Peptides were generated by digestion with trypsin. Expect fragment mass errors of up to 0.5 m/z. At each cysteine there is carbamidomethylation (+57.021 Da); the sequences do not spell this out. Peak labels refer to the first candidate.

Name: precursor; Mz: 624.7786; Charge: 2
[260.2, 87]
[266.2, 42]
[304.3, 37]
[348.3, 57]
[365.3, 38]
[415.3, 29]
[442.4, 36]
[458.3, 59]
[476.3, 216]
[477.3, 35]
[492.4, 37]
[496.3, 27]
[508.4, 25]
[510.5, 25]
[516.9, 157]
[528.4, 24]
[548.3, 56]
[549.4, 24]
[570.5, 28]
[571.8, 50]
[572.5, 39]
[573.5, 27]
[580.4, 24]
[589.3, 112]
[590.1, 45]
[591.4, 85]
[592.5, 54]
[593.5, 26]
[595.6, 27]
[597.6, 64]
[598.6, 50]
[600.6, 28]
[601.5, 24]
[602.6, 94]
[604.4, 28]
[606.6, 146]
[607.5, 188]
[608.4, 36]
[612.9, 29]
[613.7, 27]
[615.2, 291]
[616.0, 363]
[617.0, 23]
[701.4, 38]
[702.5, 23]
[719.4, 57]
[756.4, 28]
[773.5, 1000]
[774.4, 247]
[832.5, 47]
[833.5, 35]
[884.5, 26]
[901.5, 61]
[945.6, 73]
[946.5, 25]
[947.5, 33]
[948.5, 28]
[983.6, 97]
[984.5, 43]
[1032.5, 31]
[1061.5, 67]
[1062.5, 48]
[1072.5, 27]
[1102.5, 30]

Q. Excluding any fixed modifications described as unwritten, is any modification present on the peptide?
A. Modifications to report: none.

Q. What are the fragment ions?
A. b3 (348.3), b4-H2O (458.3), b4 (476.3), b4 13C (477.3), y9^2 (516.9), y5 (548.3), y5 13C (549.4), parent-H2O^2 (616.0), b6 (701.4), y7-NH3 (756.4), y7 (773.5), y7 13C (774.4), y8-NH3 (884.5), y8 (901.5), y9 (1032.5), b10 (1102.5)

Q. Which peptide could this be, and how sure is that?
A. TDMQPQSDAQK
Confidence in the match: very strong, 99%

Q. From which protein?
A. CMP-sialic acid transporter (A0A8W8I3U8), residues 332 to 342 (other genes whose proteins hold it: 2).

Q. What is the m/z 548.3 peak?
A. m/z 548.3, ion y5, the last 5 residues (SDAQK), charge 1+.

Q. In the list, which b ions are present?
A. b3, b4, b6 and b10.